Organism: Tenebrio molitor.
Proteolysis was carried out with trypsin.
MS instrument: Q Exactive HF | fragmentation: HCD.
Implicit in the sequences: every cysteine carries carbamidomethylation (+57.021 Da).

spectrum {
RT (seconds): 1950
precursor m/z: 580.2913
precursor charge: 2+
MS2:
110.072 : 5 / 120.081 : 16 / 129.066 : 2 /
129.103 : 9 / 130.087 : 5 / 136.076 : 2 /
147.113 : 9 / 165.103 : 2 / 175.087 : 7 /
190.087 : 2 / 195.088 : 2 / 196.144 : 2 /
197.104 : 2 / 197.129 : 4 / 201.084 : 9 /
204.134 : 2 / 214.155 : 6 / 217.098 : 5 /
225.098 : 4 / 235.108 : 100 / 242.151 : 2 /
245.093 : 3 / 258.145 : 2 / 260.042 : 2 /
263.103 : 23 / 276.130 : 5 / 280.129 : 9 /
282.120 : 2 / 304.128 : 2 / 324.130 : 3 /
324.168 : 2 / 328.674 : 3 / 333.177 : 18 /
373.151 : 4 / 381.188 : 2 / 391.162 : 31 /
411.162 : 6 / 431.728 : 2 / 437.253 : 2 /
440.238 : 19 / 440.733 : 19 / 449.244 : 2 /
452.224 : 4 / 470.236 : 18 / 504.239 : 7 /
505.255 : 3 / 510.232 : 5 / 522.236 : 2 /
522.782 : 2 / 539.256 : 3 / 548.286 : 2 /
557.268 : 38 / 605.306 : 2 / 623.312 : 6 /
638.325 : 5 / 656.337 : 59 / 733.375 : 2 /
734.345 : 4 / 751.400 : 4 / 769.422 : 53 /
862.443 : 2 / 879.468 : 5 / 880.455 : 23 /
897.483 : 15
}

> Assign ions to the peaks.
a2	235.108
y6	656.337
y7	769.422
y5	557.268
b3	391.162
b2	263.103
y8-NH3	880.455
y8-NH3 2+	440.733
y8-H2O 2+	440.238
y3	333.177
y4	470.236
Imm-F	120.081
y8	897.483
y1	147.113
y1-H2O	129.103
int(SHGE)	411.162
int(QI-CO)	214.155
y1-NH3	130.087
y8-H2O	879.468
Imm-H	110.072
y6-H2O	638.325
int(SH)	225.098
b3-H2O	373.151
y4-H2O	452.224
b2-H2O	245.093
int(HGE)	324.130
y6 2+	328.674
y5-H2O	539.256
int(QI)	242.151
int(VSHG)	381.188
int(HG)	195.088
int(VSH)	324.168
y9 2+	522.782
int(SHG)	282.120
y8 2+	449.244
int(SH-CO)	197.104
int(IVSH)	437.253
y2-H2O	258.145

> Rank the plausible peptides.
DFQIVSHGEK (99%)